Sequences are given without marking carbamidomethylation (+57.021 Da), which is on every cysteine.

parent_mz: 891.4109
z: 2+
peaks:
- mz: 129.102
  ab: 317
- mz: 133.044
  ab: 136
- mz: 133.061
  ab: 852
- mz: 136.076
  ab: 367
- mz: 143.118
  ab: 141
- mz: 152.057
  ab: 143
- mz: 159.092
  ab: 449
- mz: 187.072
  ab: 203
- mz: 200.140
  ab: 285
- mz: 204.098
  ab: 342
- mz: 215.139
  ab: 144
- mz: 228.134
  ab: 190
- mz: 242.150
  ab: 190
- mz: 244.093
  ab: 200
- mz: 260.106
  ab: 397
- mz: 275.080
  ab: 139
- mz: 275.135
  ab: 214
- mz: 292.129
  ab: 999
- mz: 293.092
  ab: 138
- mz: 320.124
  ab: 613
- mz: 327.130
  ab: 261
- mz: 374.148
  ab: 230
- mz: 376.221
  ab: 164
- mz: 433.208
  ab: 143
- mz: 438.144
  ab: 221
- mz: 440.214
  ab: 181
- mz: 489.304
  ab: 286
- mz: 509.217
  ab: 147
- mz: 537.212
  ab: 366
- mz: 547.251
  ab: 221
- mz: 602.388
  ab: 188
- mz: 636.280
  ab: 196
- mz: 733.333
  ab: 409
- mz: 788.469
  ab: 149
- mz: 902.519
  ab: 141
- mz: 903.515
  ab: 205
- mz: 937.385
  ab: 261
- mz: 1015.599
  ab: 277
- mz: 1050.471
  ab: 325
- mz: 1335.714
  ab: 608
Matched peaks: 133.061 y1; 204.098 y2; 275.135 y3; 260.106 b2; 374.148 b3; 537.212 b4; 636.280 b5; 937.385 b7; 1050.471 b8; 187.072 y2-NH3; 509.217 a4; 438.144 int. CNY; 133.044 C(cam) immonium; 136.076 Y immonium; 159.092 W immonium
ID: VCNYVDWIQDTIAAN
P(correct): 0.99
Alternatives: n/a
Molecular formula: C78H116N20O26S
Calculated monoisotopic mass: 1780.8090 Da
Precursor mass error: -1.0 ppm
Backbone bonds with an ion: 9 of 14
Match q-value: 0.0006
Neutral mass: 1780.807 Da
Order taken from the database: V1-C2, D6-W7, Q9-I12

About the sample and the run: organism=Mus musculus. Experimental condition: strain: NOD; material: pancreatic islets. Proteins were digested with trypsin. The data come from timsTOF. Charge deconvolution was applied to those fragments whose charge was readable.